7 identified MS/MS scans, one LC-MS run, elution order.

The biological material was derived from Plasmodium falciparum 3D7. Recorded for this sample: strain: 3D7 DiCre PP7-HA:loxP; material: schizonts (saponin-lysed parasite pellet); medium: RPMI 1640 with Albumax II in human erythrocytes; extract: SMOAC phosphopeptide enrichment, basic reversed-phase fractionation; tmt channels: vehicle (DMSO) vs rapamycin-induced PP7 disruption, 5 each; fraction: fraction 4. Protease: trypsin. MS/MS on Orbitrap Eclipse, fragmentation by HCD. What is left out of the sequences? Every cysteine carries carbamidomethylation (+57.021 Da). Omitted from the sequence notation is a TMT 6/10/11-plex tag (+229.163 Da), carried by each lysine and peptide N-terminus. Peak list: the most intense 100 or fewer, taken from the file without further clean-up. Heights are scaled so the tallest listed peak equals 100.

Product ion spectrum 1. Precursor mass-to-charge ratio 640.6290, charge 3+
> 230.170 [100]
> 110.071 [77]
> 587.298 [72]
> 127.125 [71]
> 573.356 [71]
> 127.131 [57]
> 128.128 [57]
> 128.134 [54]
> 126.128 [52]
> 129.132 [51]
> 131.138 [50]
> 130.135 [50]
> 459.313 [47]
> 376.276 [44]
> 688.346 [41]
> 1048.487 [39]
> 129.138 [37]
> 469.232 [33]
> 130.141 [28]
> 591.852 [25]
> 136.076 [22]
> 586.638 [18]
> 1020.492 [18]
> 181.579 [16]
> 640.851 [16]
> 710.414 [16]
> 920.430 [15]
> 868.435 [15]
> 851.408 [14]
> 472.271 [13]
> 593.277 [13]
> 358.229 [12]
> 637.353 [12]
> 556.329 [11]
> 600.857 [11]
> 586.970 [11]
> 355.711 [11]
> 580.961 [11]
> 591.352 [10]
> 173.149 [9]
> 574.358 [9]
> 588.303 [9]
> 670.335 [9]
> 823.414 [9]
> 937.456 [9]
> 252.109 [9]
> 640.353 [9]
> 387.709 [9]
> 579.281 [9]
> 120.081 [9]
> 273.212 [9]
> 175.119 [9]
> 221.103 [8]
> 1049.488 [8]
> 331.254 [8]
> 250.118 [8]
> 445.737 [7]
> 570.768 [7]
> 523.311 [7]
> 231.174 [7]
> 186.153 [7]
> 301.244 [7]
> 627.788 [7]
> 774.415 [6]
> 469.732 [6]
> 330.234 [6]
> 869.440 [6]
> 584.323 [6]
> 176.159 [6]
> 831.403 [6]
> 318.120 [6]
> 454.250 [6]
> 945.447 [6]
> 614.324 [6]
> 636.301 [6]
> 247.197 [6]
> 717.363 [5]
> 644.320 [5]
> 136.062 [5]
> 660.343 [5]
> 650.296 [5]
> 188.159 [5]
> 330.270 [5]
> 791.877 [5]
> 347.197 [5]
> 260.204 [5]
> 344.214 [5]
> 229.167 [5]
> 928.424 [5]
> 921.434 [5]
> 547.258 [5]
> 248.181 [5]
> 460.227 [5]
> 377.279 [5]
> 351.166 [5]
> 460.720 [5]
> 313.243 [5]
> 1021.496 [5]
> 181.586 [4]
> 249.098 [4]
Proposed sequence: QNDTYS(ph)QHNM(ox)K (0.99)
Calculated monoisotopic mass: 1918.8650 Da | Mass error: +0.1 ppm | Residues the ladder does not order: S6-Q7
Assigned peaks: whole tag at 230.170; immonium H at 110.071; b3 at 587.298; reporter ion at 127.125; y3-CH4SO at 573.356; reporter ion at 127.131; reporter ion at 128.128; reporter ion at 128.134; reporter ion at 126.128; reporter ion at 129.132; reporter ion at 131.138; reporter ion at 130.135; y2-CH4SO at 459.313; y1 at 376.276; b4 at 688.346; b7-H3PO4 at 1048.487; reporter ion at 129.138; reporter ion at 130.141; immonium Y at 136.076; y4-CH4SO at 710.414; b6-H3PO4 at 920.430; b5 at 851.408; b2 at 472.271; b8-H3PO4 2+ at 593.277; b1 at 358.229; y3 at 637.353; y4-CH4SO 2+ at 355.711; y3-CH4SO M+1 at 574.358; b3 M+1 at 588.303; b4-H2O at 670.335; a5 at 823.414; y4 2+ at 387.709; b7-H3PO4 M+1 at 1049.488; y2 at 523.311; whole tag M+1 at 231.174; y4 at 774.415; a1 at 330.234; b9-H3PO4 2+ at 650.296; b6-H3PO4 M+1 at 921.434; y1 M+1 at 377.279

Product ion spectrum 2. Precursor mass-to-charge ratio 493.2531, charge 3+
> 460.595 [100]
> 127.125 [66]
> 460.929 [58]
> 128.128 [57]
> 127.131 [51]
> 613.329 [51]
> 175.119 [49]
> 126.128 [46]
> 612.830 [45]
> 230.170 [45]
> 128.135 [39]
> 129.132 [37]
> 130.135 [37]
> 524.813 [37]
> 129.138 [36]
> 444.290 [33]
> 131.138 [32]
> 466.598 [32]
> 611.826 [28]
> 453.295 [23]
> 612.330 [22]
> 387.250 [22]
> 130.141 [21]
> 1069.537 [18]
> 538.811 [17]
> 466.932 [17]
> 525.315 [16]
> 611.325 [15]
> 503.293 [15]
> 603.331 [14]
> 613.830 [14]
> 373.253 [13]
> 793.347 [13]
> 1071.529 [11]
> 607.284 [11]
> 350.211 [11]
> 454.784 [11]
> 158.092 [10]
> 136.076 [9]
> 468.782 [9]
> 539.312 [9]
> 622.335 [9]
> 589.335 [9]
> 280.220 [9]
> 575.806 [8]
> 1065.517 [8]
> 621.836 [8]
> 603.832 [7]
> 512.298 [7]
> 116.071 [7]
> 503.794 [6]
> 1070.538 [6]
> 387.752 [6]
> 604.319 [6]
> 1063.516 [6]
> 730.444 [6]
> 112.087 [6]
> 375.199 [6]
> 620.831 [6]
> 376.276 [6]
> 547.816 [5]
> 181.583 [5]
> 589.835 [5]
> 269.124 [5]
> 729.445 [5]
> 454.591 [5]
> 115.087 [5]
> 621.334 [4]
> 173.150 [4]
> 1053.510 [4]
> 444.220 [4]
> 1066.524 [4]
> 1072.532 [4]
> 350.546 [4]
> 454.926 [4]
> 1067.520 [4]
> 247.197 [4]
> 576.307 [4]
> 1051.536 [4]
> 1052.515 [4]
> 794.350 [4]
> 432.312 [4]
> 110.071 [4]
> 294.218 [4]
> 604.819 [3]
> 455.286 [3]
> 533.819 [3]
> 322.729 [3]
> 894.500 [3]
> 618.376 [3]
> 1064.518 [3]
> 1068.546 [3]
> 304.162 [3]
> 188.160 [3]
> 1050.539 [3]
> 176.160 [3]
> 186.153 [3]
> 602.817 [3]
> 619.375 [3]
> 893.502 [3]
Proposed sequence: KGEYS(ph)AER (0.99)
Calculated monoisotopic mass: 1476.7380 Da | Mass error: -0.3 ppm | Residues the ladder does not order: none
Assigned peaks: parent-H3PO4 3+ at 460.595; reporter ion at 127.125; parent-H3PO4 3+ M+1 at 460.929; reporter ion at 128.128; reporter ion at 127.131; y1 at 175.119; reporter ion at 126.128; whole tag at 230.170; reporter ion at 128.135; reporter ion at 129.132; reporter ion at 130.135; reporter ion at 129.138; reporter ion at 131.138; b3 2+ at 387.250; reporter ion at 130.141; b6-H3PO4 2+ at 538.811; b5-H3PO4 2+ at 503.293; b7-H3PO4 2+ at 603.331; y7-H3PO4 at 793.347; y5-H3PO4 at 607.284; y1-NH3 at 158.092; immonium Y at 136.076; b4 2+ at 468.782; b6-H3PO4 2+ M+1 at 539.312; b7-H3PO4 2+ M+1 at 603.832; b5-H3PO4 2+ M+1 at 503.794; b3 2+ M+1 at 387.752; immonium R-NH3 at 112.087; y3 at 375.199; y4-H3PO4 at 444.220; y7-H3PO4 M+1 at 794.350; b1 2+ at 294.218; b2 2+ at 322.729; y2 at 304.162

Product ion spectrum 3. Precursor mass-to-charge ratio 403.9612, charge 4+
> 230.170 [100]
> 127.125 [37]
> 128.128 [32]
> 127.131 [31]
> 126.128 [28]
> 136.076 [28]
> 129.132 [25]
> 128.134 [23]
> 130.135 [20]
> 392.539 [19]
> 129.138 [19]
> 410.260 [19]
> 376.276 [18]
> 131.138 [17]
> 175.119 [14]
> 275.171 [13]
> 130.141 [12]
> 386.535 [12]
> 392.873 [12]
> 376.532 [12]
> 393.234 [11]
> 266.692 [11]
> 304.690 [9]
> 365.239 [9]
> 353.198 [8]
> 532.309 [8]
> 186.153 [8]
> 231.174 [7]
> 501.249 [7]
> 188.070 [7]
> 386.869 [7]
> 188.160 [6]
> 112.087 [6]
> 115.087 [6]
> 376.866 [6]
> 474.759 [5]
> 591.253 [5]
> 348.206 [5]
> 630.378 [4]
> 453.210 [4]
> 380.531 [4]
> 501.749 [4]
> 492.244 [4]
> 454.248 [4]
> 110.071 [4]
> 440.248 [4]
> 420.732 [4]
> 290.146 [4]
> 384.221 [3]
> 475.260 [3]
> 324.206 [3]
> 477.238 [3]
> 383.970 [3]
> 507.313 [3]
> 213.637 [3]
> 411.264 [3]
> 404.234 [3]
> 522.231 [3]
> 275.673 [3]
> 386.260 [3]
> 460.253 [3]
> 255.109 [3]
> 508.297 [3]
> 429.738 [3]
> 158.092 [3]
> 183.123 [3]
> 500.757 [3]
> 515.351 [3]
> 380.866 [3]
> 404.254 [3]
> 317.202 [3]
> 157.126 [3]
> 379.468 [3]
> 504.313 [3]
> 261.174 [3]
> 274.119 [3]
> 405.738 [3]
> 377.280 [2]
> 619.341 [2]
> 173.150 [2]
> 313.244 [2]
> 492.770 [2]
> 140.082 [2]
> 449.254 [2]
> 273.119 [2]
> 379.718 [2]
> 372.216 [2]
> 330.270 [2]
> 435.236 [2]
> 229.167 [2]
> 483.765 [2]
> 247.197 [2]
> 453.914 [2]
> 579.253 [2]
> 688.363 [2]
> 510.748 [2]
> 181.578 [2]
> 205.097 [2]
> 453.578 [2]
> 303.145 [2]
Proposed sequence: YRSS(ph)YDRK (0.90); alternatively YRS(ph)SYDRK (0.05)
Same sequence; the site is what is uncertain.
Calculated monoisotopic mass: 1611.8176 Da | Mass error: -1.2 ppm | Residues the ladder does not order: S3-S4
Assigned peaks (best match): whole tag at 230.170; reporter ion at 127.125; reporter ion at 128.128; reporter ion at 127.131; reporter ion at 126.128; immonium Y at 136.076; reporter ion at 129.132; reporter ion at 128.134; reporter ion at 130.135; reporter ion at 129.138; y1 at 376.276; reporter ion at 131.138; b2 2+ at 275.171; reporter ion at 130.141; b1 at 393.234; y2 2+ at 266.692; a1 at 365.239; b4-H3PO4 2+ at 353.198; b2-NH3 at 532.309; whole tag M+1 at 231.174; immonium R-NH3 at 112.087; y3-NH3 at 630.378; b6-H3PO4 2+ at 492.244; y5-H3PO4 2+ at 440.248; y3 2+ at 324.206; b2 2+ M+1 at 275.673; y2-NH3 at 515.351; parent-H3PO4 4+ at 379.468; y4 2+ at 405.738; y1 M+1 at 377.280; b3-NH3 at 619.341; parent-H3PO4 4+ M+1 at 379.718; y6-H3PO4 2+ at 483.765

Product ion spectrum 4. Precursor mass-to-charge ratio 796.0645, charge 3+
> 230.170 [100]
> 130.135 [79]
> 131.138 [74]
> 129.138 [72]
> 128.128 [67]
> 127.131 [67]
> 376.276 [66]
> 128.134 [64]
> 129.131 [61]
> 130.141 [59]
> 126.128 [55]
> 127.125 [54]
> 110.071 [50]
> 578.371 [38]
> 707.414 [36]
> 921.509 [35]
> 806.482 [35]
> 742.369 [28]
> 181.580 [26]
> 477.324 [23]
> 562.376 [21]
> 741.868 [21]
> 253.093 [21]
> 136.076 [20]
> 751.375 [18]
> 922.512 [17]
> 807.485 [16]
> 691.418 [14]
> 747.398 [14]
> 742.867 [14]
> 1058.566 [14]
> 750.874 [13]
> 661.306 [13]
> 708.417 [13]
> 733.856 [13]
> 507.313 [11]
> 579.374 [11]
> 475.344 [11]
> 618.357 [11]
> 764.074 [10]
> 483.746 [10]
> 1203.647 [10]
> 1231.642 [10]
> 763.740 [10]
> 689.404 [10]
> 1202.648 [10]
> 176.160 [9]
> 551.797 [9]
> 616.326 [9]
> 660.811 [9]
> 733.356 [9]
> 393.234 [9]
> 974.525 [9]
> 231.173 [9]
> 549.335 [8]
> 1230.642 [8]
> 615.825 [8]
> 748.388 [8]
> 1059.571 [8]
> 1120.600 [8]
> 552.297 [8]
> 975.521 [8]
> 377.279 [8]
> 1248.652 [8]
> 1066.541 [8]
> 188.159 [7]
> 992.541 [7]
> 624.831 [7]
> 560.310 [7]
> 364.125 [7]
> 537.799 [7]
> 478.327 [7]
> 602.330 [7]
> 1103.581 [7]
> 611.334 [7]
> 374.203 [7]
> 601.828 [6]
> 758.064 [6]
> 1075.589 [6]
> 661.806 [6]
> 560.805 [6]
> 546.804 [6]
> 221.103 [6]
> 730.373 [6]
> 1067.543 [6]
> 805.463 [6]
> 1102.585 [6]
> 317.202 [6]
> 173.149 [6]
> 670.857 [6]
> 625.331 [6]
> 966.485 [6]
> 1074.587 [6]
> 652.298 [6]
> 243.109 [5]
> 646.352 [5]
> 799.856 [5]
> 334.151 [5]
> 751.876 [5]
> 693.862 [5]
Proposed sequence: YRS(ph)ELNQQHDVETTK (0.99)
Calculated monoisotopic mass: 2385.1731 Da | Mass error: -0.6 ppm | Residues the ladder does not order: S3-Q8
Assigned peaks: whole tag at 230.170; reporter ion at 130.135; reporter ion at 131.138; reporter ion at 129.138; reporter ion at 128.128; reporter ion at 127.131; y1 at 376.276; reporter ion at 128.134; reporter ion at 129.131; reporter ion at 130.141; reporter ion at 126.128; reporter ion at 127.125; immonium H at 110.071; y3 at 578.371; y4 at 707.414; y6 at 921.509; y5 at 806.482; b10-H3PO4 2+ M+1 at 742.369; y2 at 477.324; b10-H3PO4 2+ at 741.868; internal-HD at 253.093; immonium Y at 136.076; y6 M+1 at 922.512; y5 M+1 at 807.485; b4-H3PO4 at 747.398; b10-H3PO4 2+ M+2 at 742.867; y7 at 1058.566; y4 M+1 at 708.417; y3 M+1 at 579.374; b3-H3PO4 at 618.357; b8-H3PO4 M+1 at 1231.642; y4-H2O at 689.404; b7-H3PO4 2+ at 551.797; b8-H3PO4 2+ M+1 at 616.326; b1 at 393.234; b6-H3PO4 at 974.525; whole tag M+1 at 231.173; b2 at 549.335; b8-H3PO4 at 1230.642; b8-H3PO4 2+ at 615.825; y7 M+1 at 1059.571; b7-H3PO4 2+ M+1 at 552.297; b6-H3PO4 M+1 at 975.521; y1 M+1 at 377.279; y2 M+1 at 478.327; b7-H3PO4 M+1 at 1103.581; b4-H3PO4 2+ at 374.203; b7-H3PO4 at 1102.585; internal-NQ at 243.109

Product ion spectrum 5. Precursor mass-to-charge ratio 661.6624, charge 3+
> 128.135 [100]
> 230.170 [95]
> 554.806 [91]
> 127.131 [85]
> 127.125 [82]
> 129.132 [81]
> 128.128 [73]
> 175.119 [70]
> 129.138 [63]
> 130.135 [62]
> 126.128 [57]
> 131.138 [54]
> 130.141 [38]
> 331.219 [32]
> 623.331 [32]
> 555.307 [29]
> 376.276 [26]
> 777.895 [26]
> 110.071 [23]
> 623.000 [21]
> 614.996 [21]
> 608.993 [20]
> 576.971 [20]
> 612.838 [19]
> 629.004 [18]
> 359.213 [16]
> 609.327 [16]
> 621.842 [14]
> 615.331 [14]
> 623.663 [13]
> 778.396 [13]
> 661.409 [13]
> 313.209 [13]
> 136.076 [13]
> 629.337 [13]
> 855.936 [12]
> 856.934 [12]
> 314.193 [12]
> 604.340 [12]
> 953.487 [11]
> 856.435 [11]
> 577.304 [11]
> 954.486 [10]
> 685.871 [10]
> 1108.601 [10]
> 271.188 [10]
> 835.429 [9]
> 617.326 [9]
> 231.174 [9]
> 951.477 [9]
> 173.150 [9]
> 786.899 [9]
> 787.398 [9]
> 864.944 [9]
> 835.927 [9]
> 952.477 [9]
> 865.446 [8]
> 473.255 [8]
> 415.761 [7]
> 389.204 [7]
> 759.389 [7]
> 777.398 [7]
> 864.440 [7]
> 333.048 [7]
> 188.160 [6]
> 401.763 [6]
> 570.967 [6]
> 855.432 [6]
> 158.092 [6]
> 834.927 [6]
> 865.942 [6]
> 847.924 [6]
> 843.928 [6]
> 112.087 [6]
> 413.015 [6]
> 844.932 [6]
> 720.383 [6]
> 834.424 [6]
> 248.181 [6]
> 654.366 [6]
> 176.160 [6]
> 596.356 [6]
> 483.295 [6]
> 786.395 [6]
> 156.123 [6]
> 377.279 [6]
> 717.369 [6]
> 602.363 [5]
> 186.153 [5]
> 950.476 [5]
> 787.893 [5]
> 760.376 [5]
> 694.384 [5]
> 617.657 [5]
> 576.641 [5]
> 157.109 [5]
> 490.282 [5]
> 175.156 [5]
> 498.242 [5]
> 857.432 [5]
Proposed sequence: ENKYDVYS(ph)DRR (0.99)
Calculated monoisotopic mass: 1981.9665 Da | Mass error: -0.5 ppm | Residues the ladder does not order: Y4-D5, S8-D9
Assigned peaks: reporter ion at 128.135; whole tag at 230.170; b5 2+ at 554.806; reporter ion at 127.131; reporter ion at 127.125; reporter ion at 129.132; reporter ion at 128.128; y1 at 175.119; reporter ion at 129.138; reporter ion at 130.135; reporter ion at 126.128; reporter ion at 131.138; reporter ion at 130.141; y2 at 331.219; b5 2+ M+1 at 555.307; b9-H3PO4 2+ at 777.895; parent-H3PO4 3+ at 629.004; b1 at 359.213; b9-H3PO4 2+ M+1 at 778.396; y2-H2O at 313.209; immonium Y at 136.076; parent-H3PO4 3+ M+1 at 629.337; y2-NH3 at 314.193; b6 2+ at 604.340; b7 2+ at 685.871; b5 at 1108.601; whole tag M+1 at 231.174; b2 at 473.255; b3 2+ at 415.761; y6-H3PO4 2+ at 389.204; y6-H3PO4 at 777.398; y1-NH3 at 158.092; immonium R-NH3 at 112.087; b8-H3PO4 2+ at 720.383; y1-H2O at 157.109

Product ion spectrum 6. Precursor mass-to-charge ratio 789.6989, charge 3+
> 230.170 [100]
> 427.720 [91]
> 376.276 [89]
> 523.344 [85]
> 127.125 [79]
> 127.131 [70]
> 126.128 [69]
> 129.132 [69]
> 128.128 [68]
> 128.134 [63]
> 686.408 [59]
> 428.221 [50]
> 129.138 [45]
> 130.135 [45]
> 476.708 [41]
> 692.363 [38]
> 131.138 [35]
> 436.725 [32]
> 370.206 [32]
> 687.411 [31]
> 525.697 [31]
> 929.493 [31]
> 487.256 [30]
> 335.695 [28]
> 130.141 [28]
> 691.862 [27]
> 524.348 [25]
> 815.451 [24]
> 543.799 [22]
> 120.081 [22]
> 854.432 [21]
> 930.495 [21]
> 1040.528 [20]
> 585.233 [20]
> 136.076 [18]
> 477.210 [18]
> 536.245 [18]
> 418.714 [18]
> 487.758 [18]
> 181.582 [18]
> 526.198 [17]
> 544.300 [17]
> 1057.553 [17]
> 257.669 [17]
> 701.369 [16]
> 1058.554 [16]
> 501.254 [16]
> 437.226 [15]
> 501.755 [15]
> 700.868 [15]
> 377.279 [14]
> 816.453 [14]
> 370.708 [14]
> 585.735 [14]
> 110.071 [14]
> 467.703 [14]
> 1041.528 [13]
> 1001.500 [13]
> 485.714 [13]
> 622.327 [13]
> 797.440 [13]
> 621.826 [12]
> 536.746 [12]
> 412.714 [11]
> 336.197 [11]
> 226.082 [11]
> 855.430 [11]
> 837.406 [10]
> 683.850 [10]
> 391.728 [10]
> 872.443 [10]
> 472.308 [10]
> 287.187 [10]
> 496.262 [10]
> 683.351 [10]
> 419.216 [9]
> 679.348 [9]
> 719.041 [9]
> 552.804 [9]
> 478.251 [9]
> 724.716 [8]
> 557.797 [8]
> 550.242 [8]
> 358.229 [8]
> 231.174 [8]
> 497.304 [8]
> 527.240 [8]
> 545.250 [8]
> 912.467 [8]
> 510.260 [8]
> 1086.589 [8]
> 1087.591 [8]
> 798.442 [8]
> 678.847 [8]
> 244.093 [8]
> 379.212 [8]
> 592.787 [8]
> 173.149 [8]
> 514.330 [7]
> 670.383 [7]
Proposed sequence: QRSS(ph)S(ph)DFIQNEYFK (0.98)
Calculated monoisotopic mass: 2366.0751 Da | Mass error: -0.1 ppm | Residues the ladder does not order: S3-D6, F7-I8
Assigned peaks: whole tag at 230.170; y1 at 376.276; y2 at 523.344; reporter ion at 127.125; reporter ion at 127.131; reporter ion at 126.128; reporter ion at 129.132; reporter ion at 128.128; reporter ion at 128.134; y3 at 686.408; reporter ion at 129.138; reporter ion at 130.135; b6-H3PO4 2+ at 476.708; reporter ion at 131.138; y3 M+1 at 687.411; b6 2+ at 525.697; y5 at 929.493; b4-H3PO4 2+ at 335.695; reporter ion at 130.141; y2 M+1 at 524.348; y4 at 815.451; immonium F at 120.081; y5 M+1 at 930.495; y6-NH3 at 1040.528; immonium Y at 136.076; b6-H3PO4 2+ M+1 at 477.210; b6 2+ M+1 at 526.198; y6 at 1057.553; b2 2+ at 257.669; y6 M+1 at 1058.554; y1 M+1 at 377.279; y4 M+1 at 816.453; y6-NH3 M+1 at 1041.528; y4-H2O at 797.440; b4-H3PO4 2+ M+1 at 336.197; b7-H3PO4 2+ at 550.242; b1 at 358.229; whole tag M+1 at 231.174; b2-NH3 at 497.304; y5-NH3 at 912.467; y4-H2O M+1 at 798.442; b2 at 514.330; b4-H3PO4 at 670.383

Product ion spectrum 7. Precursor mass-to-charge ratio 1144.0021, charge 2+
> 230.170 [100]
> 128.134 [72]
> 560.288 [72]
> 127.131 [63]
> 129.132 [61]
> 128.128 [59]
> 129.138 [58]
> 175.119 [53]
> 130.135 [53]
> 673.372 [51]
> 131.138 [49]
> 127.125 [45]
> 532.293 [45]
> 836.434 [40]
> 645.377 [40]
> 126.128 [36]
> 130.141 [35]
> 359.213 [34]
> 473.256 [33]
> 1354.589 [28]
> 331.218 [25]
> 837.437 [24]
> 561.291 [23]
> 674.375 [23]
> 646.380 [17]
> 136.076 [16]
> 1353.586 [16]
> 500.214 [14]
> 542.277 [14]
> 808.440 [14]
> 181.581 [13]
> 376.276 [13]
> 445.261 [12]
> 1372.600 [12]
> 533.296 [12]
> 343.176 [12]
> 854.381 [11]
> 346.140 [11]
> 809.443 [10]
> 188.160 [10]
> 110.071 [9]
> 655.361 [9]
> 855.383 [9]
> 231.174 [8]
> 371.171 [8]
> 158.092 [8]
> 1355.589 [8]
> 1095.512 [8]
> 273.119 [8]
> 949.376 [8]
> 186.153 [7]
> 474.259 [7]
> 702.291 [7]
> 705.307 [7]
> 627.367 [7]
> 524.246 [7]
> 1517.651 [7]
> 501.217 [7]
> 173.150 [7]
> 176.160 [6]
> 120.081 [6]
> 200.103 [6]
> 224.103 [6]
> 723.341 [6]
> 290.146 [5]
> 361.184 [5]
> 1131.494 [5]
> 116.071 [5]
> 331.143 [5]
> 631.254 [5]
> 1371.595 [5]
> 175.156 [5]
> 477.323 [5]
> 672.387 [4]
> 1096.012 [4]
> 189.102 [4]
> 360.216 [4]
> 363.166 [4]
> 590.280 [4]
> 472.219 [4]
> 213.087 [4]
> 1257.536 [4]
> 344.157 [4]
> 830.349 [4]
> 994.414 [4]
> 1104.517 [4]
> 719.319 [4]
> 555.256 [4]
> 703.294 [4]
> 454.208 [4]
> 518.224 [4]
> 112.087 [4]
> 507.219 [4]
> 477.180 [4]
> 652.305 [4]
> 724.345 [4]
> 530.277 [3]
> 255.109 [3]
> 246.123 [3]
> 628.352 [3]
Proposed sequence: ENSLYPGS(ph)FEMAQYADR (0.99)
Calculated monoisotopic mass: 2285.9867 Da | Mass error: +1.3 ppm | Residues the ladder does not order: P6-E10
Assigned peaks: whole tag at 230.170; reporter ion at 128.134; b3 at 560.288; reporter ion at 127.131; reporter ion at 129.132; reporter ion at 128.128; reporter ion at 129.138; y1 at 175.119; reporter ion at 130.135; b4 at 673.372; reporter ion at 131.138; reporter ion at 127.125; a3 at 532.293; b5 at 836.434; a4 at 645.377; reporter ion at 126.128; reporter ion at 130.141; b1 at 359.213; b2 at 473.256; a1 at 331.218; b5 M+1 at 837.437; b3 M+1 at 561.291; b4 M+1 at 674.375; a4 M+1 at 646.380; immonium Y at 136.076; y12-H3PO4 at 1353.586; b3-H2O at 542.277; a5 at 808.440; a2 at 445.261; a3 M+1 at 533.296; y3-H2O at 343.176; y7 at 854.381; a5 M+1 at 809.443; b4-H2O at 655.361; y7 M+1 at 855.383; whole tag M+1 at 231.174; y1-NH3 at 158.092; y2-NH3 at 273.119; b2 M+1 at 474.259; y4 at 524.246; immonium F at 120.081; internal-AQ at 200.103; y6 at 723.341; y2 at 290.146; y3 at 361.184; internal-MAQ at 331.143; b1 M+1 at 360.216; internal-AQY at 363.166; y3-NH3 at 344.157; immonium R-NH3 at 112.087; y4-NH3 at 507.219; y5 at 652.305; y6 M+1 at 724.345